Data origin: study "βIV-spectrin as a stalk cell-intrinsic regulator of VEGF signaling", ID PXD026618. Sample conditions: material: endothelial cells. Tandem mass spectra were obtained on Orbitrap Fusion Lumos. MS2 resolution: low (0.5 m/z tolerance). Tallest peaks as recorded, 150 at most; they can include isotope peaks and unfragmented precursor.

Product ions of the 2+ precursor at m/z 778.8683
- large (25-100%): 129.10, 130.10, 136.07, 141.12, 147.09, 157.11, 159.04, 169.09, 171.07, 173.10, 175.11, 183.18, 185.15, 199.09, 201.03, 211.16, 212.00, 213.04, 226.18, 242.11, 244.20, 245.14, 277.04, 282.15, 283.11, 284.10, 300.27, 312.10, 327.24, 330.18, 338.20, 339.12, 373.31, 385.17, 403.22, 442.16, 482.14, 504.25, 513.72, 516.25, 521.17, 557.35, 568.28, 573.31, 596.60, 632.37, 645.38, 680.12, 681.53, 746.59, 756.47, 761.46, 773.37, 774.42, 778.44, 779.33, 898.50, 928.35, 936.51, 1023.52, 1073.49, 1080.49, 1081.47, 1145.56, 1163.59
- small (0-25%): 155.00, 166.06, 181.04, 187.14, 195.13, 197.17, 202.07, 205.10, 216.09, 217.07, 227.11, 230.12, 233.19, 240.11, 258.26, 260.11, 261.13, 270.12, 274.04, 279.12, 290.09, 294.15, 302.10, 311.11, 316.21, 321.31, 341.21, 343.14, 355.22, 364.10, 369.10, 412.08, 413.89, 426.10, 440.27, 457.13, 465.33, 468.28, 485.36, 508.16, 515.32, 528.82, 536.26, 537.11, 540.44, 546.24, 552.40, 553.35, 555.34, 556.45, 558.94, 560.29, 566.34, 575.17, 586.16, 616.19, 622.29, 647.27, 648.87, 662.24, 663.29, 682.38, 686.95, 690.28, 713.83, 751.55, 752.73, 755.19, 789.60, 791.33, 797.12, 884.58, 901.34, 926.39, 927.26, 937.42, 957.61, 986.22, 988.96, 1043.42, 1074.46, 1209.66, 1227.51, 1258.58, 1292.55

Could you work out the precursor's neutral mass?
1555.722 Da; that is (m/z − 1.00728) times 2.

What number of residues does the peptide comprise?
13 residues long.

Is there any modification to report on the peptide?
Yes; oxidation on M4.

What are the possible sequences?
ISEM(ox)GSYQELLDR
Confidence: high, 99%

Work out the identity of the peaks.
175.11: y1 | 290.09: y2 | 403.22: y3 | 516.25: y4 | 645.38: y5 | 773.37: y6 | 936.51: y7 | 1023.52: y8 | 1080.49: y9 | 1227.51: y10 | 201.03: b2 | 330.18: b3 | 157.11: y1-H2O | 312.10: b3-H2O | 173.10: a2 | 302.10: a3 | 136.07: immonium Y | 937.42: y7 13C | 1081.47: y9 13C

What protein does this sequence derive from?
Multidrug resistance-associated protein 1 (Abcc1, O35379), residues 846 to 858.

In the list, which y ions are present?
y1, y2, y3, y4, y5, y6, y7, y8, y9 and y10.

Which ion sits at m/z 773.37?
m/z: 773.37 | Ion: y6 | Description: the last 6 residues (QELLDR), charge 1+

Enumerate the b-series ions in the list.
b2 and b3.